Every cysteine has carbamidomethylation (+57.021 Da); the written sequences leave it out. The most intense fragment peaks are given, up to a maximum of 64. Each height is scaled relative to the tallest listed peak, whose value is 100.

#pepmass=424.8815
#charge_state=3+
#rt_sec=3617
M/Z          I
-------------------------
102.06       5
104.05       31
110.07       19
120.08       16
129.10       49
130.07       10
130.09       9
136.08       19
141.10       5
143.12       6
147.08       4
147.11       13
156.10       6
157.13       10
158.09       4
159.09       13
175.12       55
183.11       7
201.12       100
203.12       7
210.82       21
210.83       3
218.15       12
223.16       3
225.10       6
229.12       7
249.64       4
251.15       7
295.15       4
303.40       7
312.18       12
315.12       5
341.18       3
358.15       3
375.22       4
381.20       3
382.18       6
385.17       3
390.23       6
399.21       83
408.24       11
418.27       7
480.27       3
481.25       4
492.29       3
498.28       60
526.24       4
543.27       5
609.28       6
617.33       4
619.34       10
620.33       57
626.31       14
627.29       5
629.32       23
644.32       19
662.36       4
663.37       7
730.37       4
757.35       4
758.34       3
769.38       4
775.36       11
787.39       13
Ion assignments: imm. M = 104.05; imm. H = 110.07; y(1)-NH3+ = 158.09; imm. W = 159.09; y(1)+ = 175.12; internal SH = 225.10; y(4)++ = 249.64; y(2)-NH3+ = 295.15; y(2)+ = 312.18; internal NGW = 358.15; y(3)-H2O+ = 381.20; y(3)-NH3+ = 382.18; y(3)+ = 399.21; y(4)-H2O+ = 480.27; y(4)-NH3+ = 481.25; y(4)+ = 498.28; b(5)-NH3+ = 526.24; b(5)+ = 543.27; b(6)-H2O+ = 626.31; b(6)-NH3+ = 627.29; y(5)+ = 629.32; b(6)+ = 644.32; y(6)+ = 730.37; b(7)-H2O+ = 757.35; y(7)-H2O+ = 769.38; b(7)+ = 775.36; y(7)+ = 787.39
Potential peptides: {"KNGWGTMVSHR": "99%"}
Modifications: none
Elemental formula: C54H85N19O15S
Theoretical neutral mass: 1271.6193 Da
Precursor mass error: +2.6 ppm
Matched intensity: 47%
Backbone bonds with an ion: 7 of 10
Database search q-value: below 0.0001
From protein: Enolase (Eno, P15007)
Order taken from the database: K1-W4

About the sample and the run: The sample material stems from Drosophila melanogaster. Proteins were cut into peptides with trypsin. Note that fragmentation was by HCD.